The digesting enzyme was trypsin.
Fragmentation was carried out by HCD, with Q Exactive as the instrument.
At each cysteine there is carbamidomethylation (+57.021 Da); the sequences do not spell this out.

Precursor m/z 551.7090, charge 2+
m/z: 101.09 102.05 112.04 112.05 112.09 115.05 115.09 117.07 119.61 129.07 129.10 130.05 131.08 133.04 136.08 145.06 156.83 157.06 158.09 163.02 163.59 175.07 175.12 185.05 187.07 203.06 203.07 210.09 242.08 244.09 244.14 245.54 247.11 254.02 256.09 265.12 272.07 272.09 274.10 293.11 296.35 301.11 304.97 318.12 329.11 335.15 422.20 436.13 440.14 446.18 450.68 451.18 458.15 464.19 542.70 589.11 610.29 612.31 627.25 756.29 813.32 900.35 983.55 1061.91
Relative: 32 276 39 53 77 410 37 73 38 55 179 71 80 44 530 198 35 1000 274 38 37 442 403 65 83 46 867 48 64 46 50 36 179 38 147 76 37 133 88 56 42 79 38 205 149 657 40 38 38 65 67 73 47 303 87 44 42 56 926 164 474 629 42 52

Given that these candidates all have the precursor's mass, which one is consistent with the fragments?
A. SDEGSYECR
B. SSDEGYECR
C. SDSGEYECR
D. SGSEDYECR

Pick C, SDSGEYECR. Matched b and y fragment ions: 7 for A, 6 for B, 9 for C and 5 for D.

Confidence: 0.99
Fragment annotation:
ion	m/z
E immonium	102.05
R-NH3 immonium	112.09
int. SG-CO	117.07
C(cam) immonium	133.04
Y immonium	136.08
int. SG	145.06
y1-NH3	158.09
a2	175.07
y1	175.12
b2-H2O	185.05
int. GE	187.07
b2	203.07
int. SGE-H2O	256.09
int. EY-CO	265.12
b3-H2O	272.09
int. SGE	274.10
int. EY	293.11
y2-NH3	318.12
b4-H2O	329.11
y2	335.15
y3-H2O	446.18
y7²⁺	450.68
y7²⁺ isotope	451.18
b5-H2O	458.15
y3	464.19
precursor-H2O²⁺	542.70
y4	627.25
y5	756.29
y6	813.32
y7	900.35